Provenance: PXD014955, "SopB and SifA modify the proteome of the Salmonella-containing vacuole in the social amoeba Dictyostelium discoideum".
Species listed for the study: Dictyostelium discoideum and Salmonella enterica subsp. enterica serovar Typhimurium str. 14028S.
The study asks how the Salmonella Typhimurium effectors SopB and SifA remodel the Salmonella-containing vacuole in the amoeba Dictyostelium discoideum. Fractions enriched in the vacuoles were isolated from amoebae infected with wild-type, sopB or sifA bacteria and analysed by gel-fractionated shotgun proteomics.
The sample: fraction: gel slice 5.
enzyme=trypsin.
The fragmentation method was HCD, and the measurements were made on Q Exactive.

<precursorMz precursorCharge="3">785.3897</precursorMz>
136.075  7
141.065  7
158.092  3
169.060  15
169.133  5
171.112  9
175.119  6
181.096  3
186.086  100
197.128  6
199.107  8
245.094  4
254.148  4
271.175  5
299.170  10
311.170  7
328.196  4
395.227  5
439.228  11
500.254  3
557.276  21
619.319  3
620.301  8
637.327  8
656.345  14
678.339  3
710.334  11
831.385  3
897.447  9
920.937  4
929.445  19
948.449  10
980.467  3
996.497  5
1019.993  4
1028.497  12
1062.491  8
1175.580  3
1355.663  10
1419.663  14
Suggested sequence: ANIPTPVNQPM[+15.9949]LNYEVGSTHR, high
Precursor error: -0.5 ppm | Matched intensity: 92% | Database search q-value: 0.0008 | Protein match: Delta-1-pyrroline-5-carboxylate dehydrogenase, mitochondrial (DDB_G0283293, Q54RA2) | Protein's organism: Dictyostelium discoideum | Precursor neutral mass: 2353.147 Da | Order not shown by the fragments: A1-N2, P4-T5, P6-V7, N8-Q9, P10-M11, Y14-E15, S18-H20
Peak identities:
136.075  7 = imm(Y)
141.065  7 = none
158.092  3 = a2
169.060  15 = b2-17
169.133  5 = internal-PV-28
171.112  9 = internal-PT-28
175.119  6 = y1
181.096  3 = internal-PT-18
186.086  100 = b2
197.128  6 = internal-PV
199.107  8 = internal-PT
245.094  4 = internal-PM[+15.9949]
254.148  4 = none
271.175  5 = a3
299.170  10 = b3
311.170  7 = internal-PVN
328.196  4 = none
395.227  5 = internal-PTPV
439.228  11 = internal-PVNQ
500.254  3 = y4
557.276  21 = y5
619.319  3 = none
620.301  8 = none
637.327  8 = internal-PTPVNQ
656.345  14 = y6
678.339  3 = y12-64^2
710.334  11 = y12^2
831.385  3 = y14^2
897.447  9 = y16-64^2
920.937  4 = y16-17^2
929.445  19 = y16^2
948.449  10 = y8
980.467  3 = none
996.497  5 = y18-64^2
1019.993  4 = none
1028.497  12 = y18^2
1062.491  8 = y9
1175.580  3 = y10
1355.663  10 = y12-64
1419.663  14 = y12